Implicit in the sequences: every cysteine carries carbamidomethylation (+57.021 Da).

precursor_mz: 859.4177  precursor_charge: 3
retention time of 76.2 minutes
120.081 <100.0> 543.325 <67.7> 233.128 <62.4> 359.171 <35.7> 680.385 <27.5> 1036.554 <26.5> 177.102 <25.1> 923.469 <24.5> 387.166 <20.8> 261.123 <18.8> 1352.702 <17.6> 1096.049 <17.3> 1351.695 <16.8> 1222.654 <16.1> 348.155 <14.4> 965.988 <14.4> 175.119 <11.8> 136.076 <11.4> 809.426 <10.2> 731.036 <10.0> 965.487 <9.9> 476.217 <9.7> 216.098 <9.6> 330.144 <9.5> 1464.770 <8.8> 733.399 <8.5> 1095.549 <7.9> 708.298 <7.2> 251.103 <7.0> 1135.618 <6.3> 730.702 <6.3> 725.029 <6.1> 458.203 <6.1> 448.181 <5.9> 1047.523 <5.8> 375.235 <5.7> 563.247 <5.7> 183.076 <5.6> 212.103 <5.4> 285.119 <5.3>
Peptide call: [Gln->pyro-Glu]-QAGFPYSQSYIESVLNEHPATVR (very high, 99%)
PTMs: cyclisation to pyroglutamate on the N-terminus | Formula: C116H170N30O37 | Theoretical neutral mass: 2575.2343 Da | Error: -1.2 ppm | Matched intensity: 88% | Cleavages seen: 14 of 22 | From protein: NAD-specific glutamate dehydrogenase (gdh, O53203) | Species: Mycobacterium tuberculosis | Order not fixed by the main ion series: Q1-A2, G3-F4, P5-Y6, S7-Y10, P19-A20, T21-V22
Peak identities: {"175.119": "y1+", "375.235": "y3+", "543.325": "y5+", "680.385": "y6+", "809.426": "y7+", "923.469": "y8+", "1036.554": "y9+", "1135.618": "y10+", "1222.654": "y11+", "1351.695": "y12+", "1464.770": "y13+", "965.487": "y17++", "1095.549": "y19++", "183.076": "b2+", "387.166": "b4+", "212.103": "a3+", "359.171": "a4+", "216.098": "internal SQ", "233.128": "internal PY-CO", "251.103": "internal YS", "261.123": "internal PY", "330.144": "internal PYS-H2O", "348.155": "internal PYS", "476.217": "internal PYSQ", "563.247": "internal PYSQS", "120.081": "imm(F)", "136.076": "imm(Y)", "965.988": "y17++ isotope", "1096.049": "y19++ isotope", "1352.702": "y12+ isotope"}

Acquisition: The specimen is from Mycobacterium tuberculosis TBR27. Recorded for this sample: material: inner membrane domain fraction; medium: Middlebrook 7H9 with OADC. Peptides were generated by digestion with trypsin. The peptides were measured on Q Exactive.